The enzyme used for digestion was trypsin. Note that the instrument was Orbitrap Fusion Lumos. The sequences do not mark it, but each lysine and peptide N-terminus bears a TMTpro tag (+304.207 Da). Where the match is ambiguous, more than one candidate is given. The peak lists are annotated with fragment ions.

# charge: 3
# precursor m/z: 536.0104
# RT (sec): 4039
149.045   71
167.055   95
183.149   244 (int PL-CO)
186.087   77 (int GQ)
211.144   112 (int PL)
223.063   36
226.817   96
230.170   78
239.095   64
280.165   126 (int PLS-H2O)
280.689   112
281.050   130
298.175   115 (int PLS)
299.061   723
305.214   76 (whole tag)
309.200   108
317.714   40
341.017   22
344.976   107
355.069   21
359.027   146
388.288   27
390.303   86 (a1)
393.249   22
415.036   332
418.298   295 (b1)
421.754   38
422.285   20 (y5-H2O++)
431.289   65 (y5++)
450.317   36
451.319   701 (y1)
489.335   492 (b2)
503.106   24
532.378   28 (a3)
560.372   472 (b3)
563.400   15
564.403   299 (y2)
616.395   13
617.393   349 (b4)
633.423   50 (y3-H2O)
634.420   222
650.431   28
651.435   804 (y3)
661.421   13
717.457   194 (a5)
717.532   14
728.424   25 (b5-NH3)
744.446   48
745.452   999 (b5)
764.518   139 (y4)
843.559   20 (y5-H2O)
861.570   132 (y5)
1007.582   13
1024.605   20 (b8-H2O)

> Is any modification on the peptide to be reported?
No, none to report.

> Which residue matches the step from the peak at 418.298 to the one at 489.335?
Gap of 71.037 observed, consistent with residue mass 71.037 for alanine (A).

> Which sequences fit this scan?
IAAGQPLSIK (very high)

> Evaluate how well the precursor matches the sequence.
Taking 536.0110 as the calculated m/z, the error equals -1.1 ppm.

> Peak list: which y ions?
y1, y2, y3, y4 and y5.